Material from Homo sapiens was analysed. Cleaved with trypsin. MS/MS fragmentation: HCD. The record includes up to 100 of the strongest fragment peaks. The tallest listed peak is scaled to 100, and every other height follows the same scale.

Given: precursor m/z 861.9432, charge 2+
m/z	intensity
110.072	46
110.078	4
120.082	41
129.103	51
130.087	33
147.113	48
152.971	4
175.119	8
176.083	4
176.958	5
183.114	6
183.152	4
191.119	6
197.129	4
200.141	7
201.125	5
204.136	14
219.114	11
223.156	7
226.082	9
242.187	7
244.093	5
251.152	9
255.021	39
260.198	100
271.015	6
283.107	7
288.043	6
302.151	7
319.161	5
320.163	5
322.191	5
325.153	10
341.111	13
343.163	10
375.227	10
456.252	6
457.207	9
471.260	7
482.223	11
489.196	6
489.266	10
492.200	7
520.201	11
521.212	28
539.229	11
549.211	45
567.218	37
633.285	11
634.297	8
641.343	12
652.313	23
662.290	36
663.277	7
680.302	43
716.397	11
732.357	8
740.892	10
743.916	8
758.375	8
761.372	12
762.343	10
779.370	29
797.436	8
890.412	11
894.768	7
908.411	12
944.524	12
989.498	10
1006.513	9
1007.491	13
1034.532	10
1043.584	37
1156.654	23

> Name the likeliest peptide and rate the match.
* ENDAHLVEVNLNN(deam)IK, probability 98%

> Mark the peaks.
ion	m/z
H immonium	110.072
y(1)-H2O	129.103
y(1)-NH3	130.087
y(1)	147.113
int(HL-CO)	223.156
b(2)-H2O	226.082
y(2)-H2O	242.187
b(2)	244.093
int(HL)	251.152
y(2)	260.198
int(AHL)	322.191
int(EVN-H2O)	325.153
b(3)-H2O	341.111
int(EVN)	343.163
y(3)	375.227
int(NLNN(deam))	457.207
y(4)-H2O	471.260
y(4)	489.266
b(5)-H2O	549.211
b(5)	567.218
b(6)-H2O	662.290
b(6)-NH3	663.277
b(6)	680.302
y(6)	716.397
b(7)-H2O	761.372
b(7)-NH3	762.343
b(7)	779.370
b(8)-H2O	890.412
b(8)	908.411
b(9)	1007.491
y(9)	1043.584
y(10)	1156.654

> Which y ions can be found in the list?
y1, y2, y3, y4, y6, y9 and y10.

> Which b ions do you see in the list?
b2, b5, b6, b7, b8 and b9.